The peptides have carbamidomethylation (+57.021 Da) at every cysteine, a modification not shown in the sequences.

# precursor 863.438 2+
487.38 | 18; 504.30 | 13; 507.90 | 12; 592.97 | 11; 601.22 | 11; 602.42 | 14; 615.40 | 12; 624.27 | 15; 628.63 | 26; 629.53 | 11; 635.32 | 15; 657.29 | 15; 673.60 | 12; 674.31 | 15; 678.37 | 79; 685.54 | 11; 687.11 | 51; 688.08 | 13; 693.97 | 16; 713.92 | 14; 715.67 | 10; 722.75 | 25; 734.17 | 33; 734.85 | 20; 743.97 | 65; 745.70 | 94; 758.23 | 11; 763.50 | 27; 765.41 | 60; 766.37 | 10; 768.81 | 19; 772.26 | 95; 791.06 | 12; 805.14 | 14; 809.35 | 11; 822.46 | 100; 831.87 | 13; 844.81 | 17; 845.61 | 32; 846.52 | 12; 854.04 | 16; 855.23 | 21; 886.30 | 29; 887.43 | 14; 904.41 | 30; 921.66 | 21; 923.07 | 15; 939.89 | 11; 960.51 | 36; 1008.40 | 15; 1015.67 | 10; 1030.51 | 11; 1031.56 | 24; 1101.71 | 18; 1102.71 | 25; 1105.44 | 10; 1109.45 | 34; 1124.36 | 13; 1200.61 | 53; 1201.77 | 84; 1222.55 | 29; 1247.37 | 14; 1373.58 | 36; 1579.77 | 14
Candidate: FENIITSVGYDPSGVK (high)
Monoisotopic mass: 1724.8621 Da | Bond coverage: 9 of 15 | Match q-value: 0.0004 | Taxon: Anaerotignum neopropionicum | Neutral mass: 1724.861 Da | Order not fixed by the main ion series: F1-I4, P12-V15
Labelled peaks:
487.38 | 18 (y5); 504.30 | 13 (b4); 507.90 | 12 (unknown); 592.97 | 11 (unknown); 601.22 | 11 (unknown); 602.42 | 14 (y6); 615.40 | 12 (unknown); 624.27 | 15 (unknown); 628.63 | 26 (unknown); 629.53 | 11 (unknown); 635.32 | 15 (unknown); 657.29 | 15 (unknown); 673.60 | 12 (unknown); 674.31 | 15 (unknown); 678.37 | 79 (unknown); 685.54 | 11 (unknown); 687.11 | 51 (unknown); 688.08 | 13 (unknown); 693.97 | 16 (unknown); 713.92 | 14 (unknown); 715.67 | 10 (unknown); 722.75 | 25 (unknown); 734.17 | 33 (unknown); 734.85 | 20 (unknown); 743.97 | 65 (unknown); 745.70 | 94 (unknown); 758.23 | 11 (unknown); 763.50 | 27 (unknown); 765.41 | 60 (y7); 766.37 | 10 (y7 M+1); 768.81 | 19 (unknown); 772.26 | 95 (unknown); 791.06 | 12 (unknown); 805.14 | 14 (unknown); 809.35 | 11 (unknown); 822.46 | 100 (y8); 831.87 | 13 (unknown); 844.81 | 17 (unknown); 845.61 | 32 (unknown); 846.52 | 12 (unknown); 854.04 | 16 (unknown); 855.23 | 21 (unknown); 886.30 | 29 (unknown); 887.43 | 14 (unknown); 904.41 | 30 (b8); 921.66 | 21 (y9); 923.07 | 15 (unknown); 939.89 | 11 (unknown); 960.51 | 36 (unknown); 1008.40 | 15 (y10); 1015.67 | 10 (unknown); 1030.51 | 11 (unknown); 1031.56 | 24 (unknown); 1101.71 | 18 (unknown); 1102.71 | 25 (unknown); 1105.44 | 10 (unknown); 1109.45 | 34 (y11); 1124.36 | 13 (b10); 1200.61 | 53 (unknown); 1201.77 | 84 (unknown); 1222.55 | 29 (y12 or b11-NH3); 1247.37 | 14 (unknown); 1373.58 | 36 (unknown); 1579.77 | 14 (b15)

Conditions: Species listed for the study: Acetobacterium wieringae and Anaerotignum neopropionicum DSM 3847. The proteins underwent trypsin digestion. The fragmentation method was CID, and the measurements were made on LTQ Orbitrap. Expect fragment mass errors of up to 0.5 m/z.